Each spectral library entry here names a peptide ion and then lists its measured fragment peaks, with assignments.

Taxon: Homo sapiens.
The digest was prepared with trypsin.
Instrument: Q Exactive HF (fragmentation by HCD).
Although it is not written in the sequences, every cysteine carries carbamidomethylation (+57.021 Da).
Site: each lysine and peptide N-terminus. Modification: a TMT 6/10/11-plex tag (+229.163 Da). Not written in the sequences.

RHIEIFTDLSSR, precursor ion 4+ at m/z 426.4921
Mz 110.072 Int 8 imm. H, Mz 112.087 Int 5 imm. R-NH3, Mz 115.087 Int 4, Mz 116.071 Int 6
Mz 120.081 Int 62 imm. F, Mz 158.092 Int 17 y1-NH3, Mz 175.119 Int 30 y1, Mz 201.123 Int 7 int(LS)
Mz 208.391 Int 5, Mz 230.170 Int 11 tag ion, Mz 230.177 Int 13, Mz 245.124 Int 9 y2-NH3
Mz 262.151 Int 14 y2, Mz 262.169 Int 9 b2++, Mz 304.713 Int 9, Mz 318.711 Int 6 b3++
Mz 331.173 Int 5 y3-H2O, Mz 332.156 Int 4 y3-NH3, Mz 344.249 Int 6, Mz 345.197 Int 6
Mz 349.183 Int 54 y3, Mz 369.235 Int 27, Mz 374.719 Int 12 b4-NH3++, Mz 376.276 Int 5
Mz 382.729 Int 4, Mz 383.232 Int 100 b4++, Mz 386.271 Int 7 b1, Mz 439.774 Int 23 b5++
Mz 462.267 Int 18 y4, Mz 499.311 Int 13, Mz 506.304 Int 13 b2-NH3, Mz 508.267 Int 7
Mz 513.308 Int 11 b6++, Mz 531.277 Int 4, Mz 554.827 Int 8 b7-H2O++, Mz 577.294 Int 9 y5
Mz 621.346 Int 11 b8++, Mz 748.431 Int 8 b4-NH3, Mz 765.457 Int 18 b4, Mz 878.539 Int 4 b5
Match probability: 99%

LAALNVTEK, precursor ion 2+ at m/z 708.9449
Mz 110.072 Int 14, Mz 120.081 Int 4, Mz 136.076 Int 4, Mz 173.150 Int 7
Mz 176.160 Int 4, Mz 185.127 Int 5 int(AL), Mz 186.153 Int 9, Mz 188.160 Int 5
Mz 188.166 Int 4, Mz 208.180 Int 6, Mz 229.167 Int 4, Mz 230.170 Int 100 tag ion
Mz 230.177 Int 25, Mz 248.181 Int 16, Mz 248.187 Int 6, Mz 315.259 Int 22 a1
Mz 343.254 Int 26 b1, Mz 376.276 Int 27 y1, Mz 384.297 Int 5, Mz 386.296 Int 7 a2
Mz 414.291 Int 32 b2, Mz 457.333 Int 5 a3, Mz 485.328 Int 34 b3, Mz 505.318 Int 10 y2
Mz 596.339 Int 4, Mz 598.413 Int 16 b4, Mz 606.366 Int 17 y3, Mz 684.460 Int 3 a5
Mz 705.435 Int 8 y4, Mz 712.455 Int 28 b5, Mz 811.524 Int 10 b6, Mz 819.477 Int 13 y5
Mz 932.562 Int 8 y6, Mz 1003.600 Int 6 y7, Mz 1074.636 Int 11 y8, Mz 1187.720 Int 3
Mz 1193.699 Int 4, Mz 1258.757 Int 3, Mz 1259.759 Int 5, Mz 1262.765 Int 13
Match probability: 99%